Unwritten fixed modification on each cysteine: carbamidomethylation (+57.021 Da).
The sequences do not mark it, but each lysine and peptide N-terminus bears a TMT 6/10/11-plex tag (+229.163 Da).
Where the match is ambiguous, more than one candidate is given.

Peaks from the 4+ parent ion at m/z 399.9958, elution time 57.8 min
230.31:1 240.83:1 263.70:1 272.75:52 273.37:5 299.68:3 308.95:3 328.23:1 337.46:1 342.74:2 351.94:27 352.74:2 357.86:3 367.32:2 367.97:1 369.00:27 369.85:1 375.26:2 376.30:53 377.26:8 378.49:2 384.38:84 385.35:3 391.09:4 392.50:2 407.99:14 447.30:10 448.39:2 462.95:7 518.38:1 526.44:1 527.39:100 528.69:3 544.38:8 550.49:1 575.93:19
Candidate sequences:
1. HIPHPLEPAK 99%
PTMs: only the fixed ones | Chemical formula: C69[13C]8H123N17[15N]2O17 | Calculated mass: 1595.9553 Da | Error: -0.8 ppm | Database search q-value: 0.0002 | From protein: Mannose-1-phosphate guanylyltransferase (PAPYR_3504, A0ABQ8URW0) | Protein positions: 291-300 | Protein's organism: Paratrimastix pyriformis | Order taken from the database: I2-H4, P5-L6
Explained peaks: b7^2+ (527.39), b8^3+ (384.38), y1 (376.30), y3^2+ (272.75), b7^3+ (351.94), b8^2+ (575.93), b9^3+ (407.99), y2 (447.30), y3 (544.38), y1 isotope (377.26), b6^2+ (462.95), b4^2+ (357.86), b1 (367.32), y2 isotope (448.39)

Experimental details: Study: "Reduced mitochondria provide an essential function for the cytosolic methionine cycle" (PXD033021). organism=Paratrimastix pyriformis. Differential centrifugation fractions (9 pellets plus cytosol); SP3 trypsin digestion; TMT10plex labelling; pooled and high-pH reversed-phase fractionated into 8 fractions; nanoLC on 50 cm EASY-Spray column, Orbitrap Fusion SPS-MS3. Experimental condition: material: cells; tmt channels: differential centrifugation subcellular fractions (LOPIT). Proteolysis was carried out with trypsin. Recorded with CID fragmentation (instrument: Orbitrap Fusion). MS2 resolution: low (0.5 m/z tolerance).